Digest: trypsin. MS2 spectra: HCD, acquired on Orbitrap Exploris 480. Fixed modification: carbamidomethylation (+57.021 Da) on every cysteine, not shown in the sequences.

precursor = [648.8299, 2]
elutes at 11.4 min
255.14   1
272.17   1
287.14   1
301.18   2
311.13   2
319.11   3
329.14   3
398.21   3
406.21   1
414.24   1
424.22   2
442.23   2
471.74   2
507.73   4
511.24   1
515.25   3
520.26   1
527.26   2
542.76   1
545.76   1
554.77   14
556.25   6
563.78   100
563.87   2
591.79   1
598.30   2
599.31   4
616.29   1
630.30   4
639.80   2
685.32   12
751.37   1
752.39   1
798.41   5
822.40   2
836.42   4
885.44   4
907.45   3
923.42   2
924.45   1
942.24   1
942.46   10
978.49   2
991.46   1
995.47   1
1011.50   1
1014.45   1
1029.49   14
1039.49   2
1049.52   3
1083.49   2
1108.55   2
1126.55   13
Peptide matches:
  GIPSGSISAEGHGK [0.99]
Monoisotopic mass: 1295.6470 Da; Intensity explained: 74%; Cleavages seen: 9 of 13; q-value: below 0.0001
Marked peaks:
255.14   1 = unassigned
272.17   1 = unassigned
287.14   1 = unassigned
301.18   2 = unassigned
311.13   2 = unassigned
319.11   3 = unassigned
329.14   3 = int PSGS
398.21   3 = y4
406.21   1 = unassigned
414.24   1 = unassigned
424.22   2 = unassigned
442.23   2 = int PSGSI
471.74   2 = y10^2
507.73   4 = unassigned
511.24   1 = unassigned
515.25   3 = y11^2
520.26   1 = unassigned
527.26   2 = y5
542.76   1 = unassigned
545.76   1 = unassigned
554.77   14 = y12-H2O^2
556.25   6 = unassigned
563.78   100 = y12^2
563.87   2 = unassigned
591.79   1 = unassigned
598.30   2 = y6
599.31   4 = unassigned
616.29   1 = unassigned
630.30   4 = unassigned
639.80   2 = unassigned
685.32   12 = y7
751.37   1 = unassigned
752.39   1 = b9-H2O
798.41   5 = y8
822.40   2 = unassigned
836.42   4 = unassigned
885.44   4 = y9
907.45   3 = unassigned
923.42   2 = unassigned
924.45   1 = y10-H2O
942.24   1 = unassigned
942.46   10 = y10
978.49   2 = unassigned
991.46   1 = unassigned
995.47   1 = unassigned
1011.50   1 = y11-H2O
1014.45   1 = unassigned
1029.49   14 = y11
1039.49   2 = unassigned
1049.52   3 = unassigned
1083.49   2 = unassigned
1108.55   2 = y12-H2O
1126.55   13 = y12